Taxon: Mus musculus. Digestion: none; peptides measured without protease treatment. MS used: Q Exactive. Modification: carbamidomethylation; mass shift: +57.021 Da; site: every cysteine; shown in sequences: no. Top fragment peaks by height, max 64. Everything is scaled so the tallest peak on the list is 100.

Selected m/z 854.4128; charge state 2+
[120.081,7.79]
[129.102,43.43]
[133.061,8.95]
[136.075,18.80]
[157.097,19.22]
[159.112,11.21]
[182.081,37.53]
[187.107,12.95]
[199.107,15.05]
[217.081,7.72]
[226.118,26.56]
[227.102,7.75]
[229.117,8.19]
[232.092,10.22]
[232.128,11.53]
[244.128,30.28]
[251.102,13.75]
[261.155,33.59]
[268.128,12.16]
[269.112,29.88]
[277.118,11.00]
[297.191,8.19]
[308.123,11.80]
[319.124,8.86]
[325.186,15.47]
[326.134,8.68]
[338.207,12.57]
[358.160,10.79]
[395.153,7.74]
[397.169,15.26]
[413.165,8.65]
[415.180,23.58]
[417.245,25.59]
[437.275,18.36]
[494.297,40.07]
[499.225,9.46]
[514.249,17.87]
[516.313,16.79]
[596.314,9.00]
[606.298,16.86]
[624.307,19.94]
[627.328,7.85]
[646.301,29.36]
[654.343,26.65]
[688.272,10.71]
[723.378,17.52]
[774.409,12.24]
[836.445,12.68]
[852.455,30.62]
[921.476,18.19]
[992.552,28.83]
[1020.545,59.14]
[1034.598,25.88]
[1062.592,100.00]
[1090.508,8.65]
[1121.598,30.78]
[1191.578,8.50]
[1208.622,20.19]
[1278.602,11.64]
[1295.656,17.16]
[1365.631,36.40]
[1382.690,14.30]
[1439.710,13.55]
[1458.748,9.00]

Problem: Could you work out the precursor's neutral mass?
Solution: With 1.00728 as the proton mass, (m/z − 1.00728) × 2 = 1706.811 Da.

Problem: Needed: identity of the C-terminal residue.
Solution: Residue: tyrosine (Y).

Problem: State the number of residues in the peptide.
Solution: A total of 17 residues.

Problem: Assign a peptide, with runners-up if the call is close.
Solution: {"GVSVSSTRFVTSSSGSY": "secure"}

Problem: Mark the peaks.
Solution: 182.081 is y1 | 269.112 is y2 | 326.134 is y3 | 413.165 is y4 | 688.272 is y7 | 1090.508 is y10 | 1278.602 is y12 | 1365.631 is y13 | 157.097 is b2 | 244.128 is b3 | 774.409 is b8 | 921.476 is b9 | 1020.545 is b10 | 1121.598 is b11 | 1208.622 is b12 | 1295.656 is b13 | 1382.690 is b14 | 1439.710 is b15 | 251.102 is y2-H2O | 308.123 is y3-H2O | 395.153 is y4-H2O | 226.118 is b3-H2O | 325.186 is b4-H2O | 129.102 is a2 | 992.552 is a10 | 159.112 is internal VS-CO | 187.107 is internal VS | 232.092 is internal SSG | 319.124 is internal SSSG | 120.081 is imm. F | 136.075 is imm. Y

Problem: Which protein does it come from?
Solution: Keratin, type I cytoskeletal 19 (Krt19, P19001), residues 44 to 60.

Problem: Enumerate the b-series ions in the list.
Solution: b2, b3, b8, b9, b10, b11, b12, b13, b14 and b15.